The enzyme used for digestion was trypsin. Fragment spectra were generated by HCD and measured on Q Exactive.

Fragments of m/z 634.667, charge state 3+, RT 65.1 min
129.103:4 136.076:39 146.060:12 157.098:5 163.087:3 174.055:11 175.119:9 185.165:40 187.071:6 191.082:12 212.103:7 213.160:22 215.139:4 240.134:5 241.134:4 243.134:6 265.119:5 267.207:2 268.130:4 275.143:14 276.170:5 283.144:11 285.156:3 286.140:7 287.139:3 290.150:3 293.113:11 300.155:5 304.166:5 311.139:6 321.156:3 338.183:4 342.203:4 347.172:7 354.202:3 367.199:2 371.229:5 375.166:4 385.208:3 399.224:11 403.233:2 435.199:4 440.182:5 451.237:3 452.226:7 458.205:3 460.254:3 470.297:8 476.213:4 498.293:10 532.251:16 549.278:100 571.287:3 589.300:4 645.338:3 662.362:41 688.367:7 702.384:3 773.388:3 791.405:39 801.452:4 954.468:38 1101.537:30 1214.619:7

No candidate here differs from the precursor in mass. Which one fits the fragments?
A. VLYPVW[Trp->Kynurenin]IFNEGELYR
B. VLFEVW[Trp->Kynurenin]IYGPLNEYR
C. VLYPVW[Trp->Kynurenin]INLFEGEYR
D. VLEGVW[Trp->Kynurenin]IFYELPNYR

The answer is D.

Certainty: good
Peak labels: 549.278 [y4]; 662.362 [y5]; 185.165 [a2]; 136.076 [imm Y]; 791.405 [y6]; 954.468 [y7]; 1101.537 [y8]; 213.160 [b2]; 532.251 [y4-NH3]; 275.143 [y4²⁺]; 293.113 [internal YE]; 399.224 [b4]; 283.144 [internal FY-CO]; 498.293 [b5]; 175.119 [y1]; 470.297 [a5]; 212.103 [internal PN]; 452.226 [y3]; 286.140 [internal EGV]; 688.367 [b6]; 347.172 [internal GVW[Trp->Kynurenin]]; 1214.619 [y9]; 187.071 [internal EG]; 243.134 [internal LE]; 311.139 [internal FY]; 157.098 [internal GV]; 440.182 [internal FYE]; 276.170 [internal W[Trp->Kynurenin]I-CO]; 265.119 [internal YE-CO]; 371.229 [a4]; 304.166 [internal W[Trp->Kynurenin]I]; 300.155 [internal LEG]; 215.139 [internal LE-CO]; 476.213 [internal EGVW[Trp->Kynurenin]]; 342.203 [b3]; 129.103 [internal GV-CO]; 801.452 [b7]; 338.183 [y2]; 268.130 [internal EGV-H2O]; 435.199 [y3-NH3]; 375.166 [internal PNY]; 290.150 [internal VW[Trp->Kynurenin]]; 321.156 [y2-NH3]; 773.388 [y6-H2O]; 645.338 [y5-NH3]; 451.237 [internal W[Trp->Kynurenin]IF]; 460.254 [internal GVW[Trp->Kynurenin]I]; 403.233 [internal VW[Trp->Kynurenin]I]